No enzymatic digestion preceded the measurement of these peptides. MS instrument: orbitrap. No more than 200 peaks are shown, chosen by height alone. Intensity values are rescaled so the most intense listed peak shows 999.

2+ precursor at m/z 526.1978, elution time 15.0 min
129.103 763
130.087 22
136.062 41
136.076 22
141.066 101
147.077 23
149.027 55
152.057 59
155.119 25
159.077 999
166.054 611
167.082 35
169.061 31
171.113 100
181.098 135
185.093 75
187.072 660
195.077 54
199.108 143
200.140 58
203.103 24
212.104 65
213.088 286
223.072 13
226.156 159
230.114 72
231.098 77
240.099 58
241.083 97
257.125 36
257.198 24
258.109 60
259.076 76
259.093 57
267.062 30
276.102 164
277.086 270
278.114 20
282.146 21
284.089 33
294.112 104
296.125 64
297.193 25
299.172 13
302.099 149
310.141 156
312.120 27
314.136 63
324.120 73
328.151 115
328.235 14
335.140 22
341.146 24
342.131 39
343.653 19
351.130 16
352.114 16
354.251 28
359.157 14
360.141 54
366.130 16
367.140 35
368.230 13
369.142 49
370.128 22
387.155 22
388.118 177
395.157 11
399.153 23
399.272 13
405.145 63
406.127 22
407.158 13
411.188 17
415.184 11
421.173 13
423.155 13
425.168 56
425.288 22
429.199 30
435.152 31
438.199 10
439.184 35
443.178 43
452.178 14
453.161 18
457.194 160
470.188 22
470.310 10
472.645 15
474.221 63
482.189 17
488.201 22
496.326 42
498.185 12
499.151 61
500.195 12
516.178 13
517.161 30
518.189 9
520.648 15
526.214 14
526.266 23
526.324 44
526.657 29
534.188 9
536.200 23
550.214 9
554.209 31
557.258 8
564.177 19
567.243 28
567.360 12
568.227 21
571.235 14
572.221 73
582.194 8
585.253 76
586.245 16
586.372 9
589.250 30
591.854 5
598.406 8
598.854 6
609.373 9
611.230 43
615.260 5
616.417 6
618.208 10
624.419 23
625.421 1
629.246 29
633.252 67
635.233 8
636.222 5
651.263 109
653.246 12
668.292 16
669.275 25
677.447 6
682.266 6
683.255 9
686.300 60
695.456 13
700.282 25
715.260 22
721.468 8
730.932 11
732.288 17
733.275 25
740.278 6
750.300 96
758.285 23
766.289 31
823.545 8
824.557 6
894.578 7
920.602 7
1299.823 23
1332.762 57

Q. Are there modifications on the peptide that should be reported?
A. Yes, as follows: oxidation on M9.

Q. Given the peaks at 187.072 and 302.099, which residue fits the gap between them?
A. With a residue mass of 115.027, aspartate (D) matches the gap of 115.027.

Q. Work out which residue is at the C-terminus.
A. Methionine [M].

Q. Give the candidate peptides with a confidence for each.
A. DADPTEEQM(ox), very strong, 99%

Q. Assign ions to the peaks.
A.
* 159.077 = a2
* 166.054 = y1
* 169.061 = b2-H2O
* 187.072 = b2
* 230.114 = y2-CH4SO
* 276.102 = y2-H2O
* 277.086 = y2-NH3
* 284.089 = b3-H2O
* 294.112 = y2
* 296.125 = internal DPT-H2O
* 302.099 = b3
* 310.141 = internal PTE-H2O
* 314.136 = internal DPT
* 328.151 = internal PTE
* 342.131 = internal TEE-H2O
* 359.157 = y3-CH4SO
* 360.141 = internal TEE
* 369.142 = internal EEQ-H2O
* 387.155 = internal EEQ
* 399.153 = b4
* 405.145 = y3-H2O
* 406.127 = y3-NH3
* 423.155 = y3
* 443.178 = internal DPTE
* 457.194 = internal PTEE
* 482.189 = b5-H2O
* 488.201 = y4-CH4SO
* 500.195 = b5
* 534.188 = y4-H2O
* 585.253 = internal PTEEQ
* 589.250 = y5-CH4SO
* 611.230 = b6-H2O
* 629.246 = b6
* 635.233 = y5-H2O
* 636.222 = y5-NH3
* 653.246 = y5
* 686.300 = y6-CH4SO
* 732.288 = y6-H2O
* 733.275 = y6-NH3
* 740.278 = b7-H2O
* 750.300 = y6
* 758.285 = b7

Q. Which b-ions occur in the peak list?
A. b2, b3, b4, b5, b6 and b7.

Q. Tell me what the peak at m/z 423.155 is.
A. The signal at m/z 423.155 corresponds to y3, namely the last 3 residues (EQM), charge 1+.

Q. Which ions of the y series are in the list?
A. y1, y2, y3, y5 and y6.

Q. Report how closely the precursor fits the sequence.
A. Computed m/z 526.1979, giving -0.1 ppm error.